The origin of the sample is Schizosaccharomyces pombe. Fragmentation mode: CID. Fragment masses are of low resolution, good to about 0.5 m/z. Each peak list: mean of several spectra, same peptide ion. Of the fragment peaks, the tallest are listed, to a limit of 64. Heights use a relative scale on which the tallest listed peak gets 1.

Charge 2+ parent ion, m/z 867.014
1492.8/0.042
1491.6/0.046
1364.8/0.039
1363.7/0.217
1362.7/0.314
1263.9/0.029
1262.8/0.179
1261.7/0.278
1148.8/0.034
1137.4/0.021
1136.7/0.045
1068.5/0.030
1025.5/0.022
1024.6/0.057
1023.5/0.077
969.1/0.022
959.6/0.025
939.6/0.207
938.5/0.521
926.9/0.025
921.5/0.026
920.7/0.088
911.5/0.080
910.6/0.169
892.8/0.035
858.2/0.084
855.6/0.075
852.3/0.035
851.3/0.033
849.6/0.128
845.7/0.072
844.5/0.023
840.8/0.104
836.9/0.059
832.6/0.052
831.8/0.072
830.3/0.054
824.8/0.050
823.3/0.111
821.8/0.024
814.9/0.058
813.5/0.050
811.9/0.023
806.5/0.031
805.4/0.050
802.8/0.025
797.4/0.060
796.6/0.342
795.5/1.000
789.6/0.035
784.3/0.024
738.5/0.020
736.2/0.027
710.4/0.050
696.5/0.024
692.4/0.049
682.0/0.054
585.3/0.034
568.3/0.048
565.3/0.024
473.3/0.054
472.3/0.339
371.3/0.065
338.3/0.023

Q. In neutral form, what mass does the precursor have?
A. Evaluating 2 × (m/z − 1.00728) gives 1732.013 Da.

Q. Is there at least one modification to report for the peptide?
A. The answer is no.

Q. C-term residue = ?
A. Arginine, written R.

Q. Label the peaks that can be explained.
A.
y4	472.3
y5 +I	585.3
y7 +PL	795.5
y8 +D	910.6
y9 +L	1023.5
y10 +L	1136.7
y12 +PE	1362.7
y12(2+)	682.0
b3 +LKE	371.3
b6 +PEL	710.4
b7 +L	823.3
b8 +D	938.5
b10 +PL	1148.8
b11 +I	1261.7
y5-NH3	568.3
b6-H2O	692.4
b7-H2O	805.4
b8-H2O	920.7
precursor-H2O(2+)	858.2
y4 M+1	473.3
y7 M+1	796.6
y8 M+1	911.5
b8 M+1	939.6
y9 M+1	1024.6
b11 M+1	1262.8
y12 M+1	1363.7

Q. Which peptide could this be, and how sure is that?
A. LKEPELLDPLIPTVR (99%)

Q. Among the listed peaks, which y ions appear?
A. y4, y5, y7, y8, y9, y10 and y12.

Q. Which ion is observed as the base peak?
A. The signal at m/z 795.5 is annotated y7: the last 7 residues (PLIPTVR), charge 1+.